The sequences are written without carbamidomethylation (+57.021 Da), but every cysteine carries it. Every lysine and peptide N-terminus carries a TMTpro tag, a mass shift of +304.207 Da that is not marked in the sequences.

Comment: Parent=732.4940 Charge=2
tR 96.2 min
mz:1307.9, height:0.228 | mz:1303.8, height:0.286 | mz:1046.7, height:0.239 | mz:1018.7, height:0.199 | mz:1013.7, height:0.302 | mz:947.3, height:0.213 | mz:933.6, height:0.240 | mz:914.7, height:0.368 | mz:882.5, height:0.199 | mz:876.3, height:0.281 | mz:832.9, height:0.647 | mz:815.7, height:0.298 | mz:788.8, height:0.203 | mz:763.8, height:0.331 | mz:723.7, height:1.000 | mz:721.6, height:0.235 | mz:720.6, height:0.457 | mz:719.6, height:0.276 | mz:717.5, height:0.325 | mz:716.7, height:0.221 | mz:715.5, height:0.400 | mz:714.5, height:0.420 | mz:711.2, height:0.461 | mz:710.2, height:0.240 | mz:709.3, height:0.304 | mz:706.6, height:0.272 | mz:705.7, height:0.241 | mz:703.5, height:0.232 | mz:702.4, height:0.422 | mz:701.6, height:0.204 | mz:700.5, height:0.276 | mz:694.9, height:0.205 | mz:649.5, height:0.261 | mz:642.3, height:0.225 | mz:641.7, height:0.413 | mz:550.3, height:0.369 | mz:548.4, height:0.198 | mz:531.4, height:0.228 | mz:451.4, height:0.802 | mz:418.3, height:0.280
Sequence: LLGNLVVK (confidence 99%)
Molecular formula: C56[13C]14H124N12[15N]4O16
Intensity explained: 39%
Bond coverage: 6 of 7
Source protein: Telomere length regulation protein TEL2 homolog (Telo2, D3ZQ30)
Location: 290-297
Precursor neutral mass: 1462.973 Da
Residues whose order the peaks leave open: G3-N4
Ions assigned: 451.4 y1, 550.3 y2, 649.5 y3, 933.6 y6, 1046.7 y7, 418.3 b1, 531.4 b2, 702.4 b4, 815.7 b5, 914.7 b6, 1013.7 b7, 723.7 parent-H2O²⁺, 703.5 b4 isotope

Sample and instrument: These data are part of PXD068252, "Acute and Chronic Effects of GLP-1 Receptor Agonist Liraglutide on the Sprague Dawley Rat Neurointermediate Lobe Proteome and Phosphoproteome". The sample originates from Rattus norvegicus. Experimental condition: material: neurointermediate lobe of pituitary; strain: Sprague Dawley; fraction: 12. The proteins were cleaved with trypsin. The measurements used Orbitrap Fusion Lumos as the mass spectrometer and CID for fragmentation. Low-resolution MS/MS; allow 0.5 m/z on fragment masses.